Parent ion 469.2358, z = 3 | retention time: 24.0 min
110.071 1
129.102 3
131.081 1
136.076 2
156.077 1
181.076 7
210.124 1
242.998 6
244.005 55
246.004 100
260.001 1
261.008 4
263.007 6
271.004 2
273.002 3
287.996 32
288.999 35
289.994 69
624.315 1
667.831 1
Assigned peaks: 624.315: y11(2+) | 667.831: y12(2+) +S | 131.081: a2
Peptide: ASNEDGDIKRIST - 60%

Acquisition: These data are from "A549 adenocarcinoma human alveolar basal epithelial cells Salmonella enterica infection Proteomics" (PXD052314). The study's record names Escherichia coli and Homo sapiens. Conditions of this sample: strain: A549; material: cells. There was no protease digestion in this experiment. Peptides were fragmented with HCD and the spectra were recorded on Orbitrap Exploris 480.